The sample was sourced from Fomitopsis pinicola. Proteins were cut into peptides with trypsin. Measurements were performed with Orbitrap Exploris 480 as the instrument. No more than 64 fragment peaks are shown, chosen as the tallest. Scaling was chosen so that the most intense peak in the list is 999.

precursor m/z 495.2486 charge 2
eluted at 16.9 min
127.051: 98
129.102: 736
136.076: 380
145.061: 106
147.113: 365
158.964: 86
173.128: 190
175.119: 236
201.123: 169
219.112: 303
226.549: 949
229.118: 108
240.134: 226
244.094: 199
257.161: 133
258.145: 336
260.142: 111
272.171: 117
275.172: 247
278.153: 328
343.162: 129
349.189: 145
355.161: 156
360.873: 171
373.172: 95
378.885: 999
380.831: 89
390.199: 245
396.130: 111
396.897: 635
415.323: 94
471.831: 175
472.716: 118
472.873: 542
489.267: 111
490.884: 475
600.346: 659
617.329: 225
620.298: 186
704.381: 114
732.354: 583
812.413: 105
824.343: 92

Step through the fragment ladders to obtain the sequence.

The neutral mass is 988.483 Da for the 2+ precursor at m/z 495.2486.

Reading from the C-terminal end, the y series starts at water plus a proton (19.018):
y1 147.113: +128.095 = K
y2 275.172: +128.059 = Q
y3 390.199: +115.027 = D
y4 489.267: +99.068 = V
y5 617.329: +128.062 = Q
y6 732.354: +115.025 = D
Difference between MH+ and the last y ion: 257.14 = a gap that could be A + W, or E + K, or R + T

b series read N-terminus first; origin at a proton (1.007):
b2 145.061: +144.054 = a gap that could be G + S
b3 258.145: +113.084 = L/I
b4 373.172: +115.027 = D

Sequence with mass gaps: <144.054>LDQVDQK. Any L could be I.

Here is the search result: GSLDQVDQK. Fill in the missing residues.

The gap of 144.054 is GS, calculated 144.053.
Calculated mass 988.483 Da; observed 988.483 Da.

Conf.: 0.99
Peak annotations: 127.051: b2-H2O; 129.102: y1-H2O; 145.061: b2; 147.113: y1; 240.134: b3-H2O; 257.161: y2-H2O; 258.145: b3; 275.172: y2; 343.162: int(DQV); 355.161: b4-H2O; 373.172: b4; 390.199: y3; 489.267: y4; 617.329: y5; 732.354: y6